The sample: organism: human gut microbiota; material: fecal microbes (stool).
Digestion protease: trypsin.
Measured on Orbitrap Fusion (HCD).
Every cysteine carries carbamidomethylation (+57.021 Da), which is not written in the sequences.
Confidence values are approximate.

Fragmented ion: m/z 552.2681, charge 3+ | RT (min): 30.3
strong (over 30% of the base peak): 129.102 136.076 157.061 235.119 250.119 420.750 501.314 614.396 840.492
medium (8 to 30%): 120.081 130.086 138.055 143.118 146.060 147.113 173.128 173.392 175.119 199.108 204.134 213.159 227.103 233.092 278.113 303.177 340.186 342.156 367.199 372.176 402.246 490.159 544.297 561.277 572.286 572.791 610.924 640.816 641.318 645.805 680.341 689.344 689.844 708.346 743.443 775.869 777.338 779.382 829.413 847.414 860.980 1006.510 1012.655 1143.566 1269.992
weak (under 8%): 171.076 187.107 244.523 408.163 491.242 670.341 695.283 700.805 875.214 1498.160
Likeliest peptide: NYPHHGAVAFGH[Oxidation]FGK - about even
Matched peaks: 147.113 y1, 204.134 y2, 561.277 y5, 708.346 y6, 779.382 y7, 1006.510 y10, 1143.566 y11, 572.286 y11++, 640.816 y12++, 689.344 y13++, 278.113 b2, 777.338 b7, 129.102 y1-H2O, 130.086 y1-NH3, 187.107 y2-NH3, 250.119 a2, 372.176 internal-PHH, 120.081 Imm-F, 136.076 Imm-Y, 641.318 y12++ isotope, 689.844 y13++ isotope